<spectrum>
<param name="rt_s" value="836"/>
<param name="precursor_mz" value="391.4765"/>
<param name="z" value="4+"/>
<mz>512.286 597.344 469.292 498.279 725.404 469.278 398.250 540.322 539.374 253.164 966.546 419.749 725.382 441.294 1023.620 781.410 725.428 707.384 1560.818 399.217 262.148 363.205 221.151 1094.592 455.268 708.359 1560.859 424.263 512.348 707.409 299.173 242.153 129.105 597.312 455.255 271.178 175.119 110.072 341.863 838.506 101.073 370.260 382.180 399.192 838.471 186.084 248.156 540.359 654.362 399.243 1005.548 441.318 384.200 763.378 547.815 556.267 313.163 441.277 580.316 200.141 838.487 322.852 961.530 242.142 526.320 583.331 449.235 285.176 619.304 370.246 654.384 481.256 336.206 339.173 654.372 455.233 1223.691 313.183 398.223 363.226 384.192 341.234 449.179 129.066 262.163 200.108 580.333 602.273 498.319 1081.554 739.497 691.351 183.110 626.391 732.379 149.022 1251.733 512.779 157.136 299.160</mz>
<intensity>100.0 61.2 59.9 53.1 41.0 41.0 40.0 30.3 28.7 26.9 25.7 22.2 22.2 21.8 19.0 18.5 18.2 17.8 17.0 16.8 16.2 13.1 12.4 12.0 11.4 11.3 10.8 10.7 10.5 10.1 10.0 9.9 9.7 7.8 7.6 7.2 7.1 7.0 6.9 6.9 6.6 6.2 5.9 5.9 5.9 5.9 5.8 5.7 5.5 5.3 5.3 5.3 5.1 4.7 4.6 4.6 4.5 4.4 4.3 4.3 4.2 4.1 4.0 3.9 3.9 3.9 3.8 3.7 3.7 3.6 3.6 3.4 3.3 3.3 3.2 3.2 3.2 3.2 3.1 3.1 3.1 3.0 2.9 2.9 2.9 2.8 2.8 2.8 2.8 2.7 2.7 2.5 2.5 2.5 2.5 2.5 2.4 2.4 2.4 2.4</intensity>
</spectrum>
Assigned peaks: 101.073 -> imm. Q | 110.072 -> imm. H | 129.066 -> int(AG) | 175.119 -> y1 | 186.084 -> int(AGG) | 200.108 -> y3++ | 242.153 -> int(LQ) | 253.164 -> b2-NH3 | 262.148 -> y2 | 299.173 -> b6++ | 313.183 -> int(ALQ) | 322.852 -> y9+++ | 336.206 -> int(VVH) | 341.863 -> y10+++ | 363.205 -> b8++ | 370.260 -> a3 | 382.180 -> y3-NH3 | 398.250 -> b3 | 399.217 -> y3 | 419.749 -> b9++ | 441.294 -> a4 | 455.268 -> y8++ | 469.292 -> b4 | 481.256 -> y4-NH3 | 498.279 -> y4 | 512.286 -> y10++ | 512.779 -> y10++ 13C | 540.322 -> b5 | 547.815 -> y11++ | 580.316 -> b6-NH3 | 583.331 -> y12++ | 597.344 -> b6 | 654.372 -> b7 | 707.384 -> b8-H2O | 708.359 -> b8-NH3 | 725.404 -> b8 | 838.487 -> b9 | 966.546 -> b10 | 1005.548 -> y10-H2O | 1094.592 -> y11
Matches: {"LRQAAGGALQVVHSR": "near certain"}
Mods: none
Molecular formula: C66H115N25O19
Theoretical neutral mass: 1561.8801 Da
Bonds covered: 12 of 14
From protein: Solute carrier family 38 member 10 (SLC38A10, Q9HBR0)
Location: 1093-1107
Species: Homo sapiens

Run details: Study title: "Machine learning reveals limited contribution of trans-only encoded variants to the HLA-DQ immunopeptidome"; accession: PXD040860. Species of origin: Homo sapiens. The sample: run type: fraction series; strain: IHW09043; material: HLA-homozygous B lymphoblastoid cells; medium: RPMI with 15% fetal bovine serum and sodium pyruvate; extract: HLA-DQ-bound peptides (SPVL3 antibody affinity eluate); fraction: RP-HPLC fraction 17. Digestion: none; peptides measured without protease treatment. The mass spectrometer used for acquisition was TripleTOF 5600.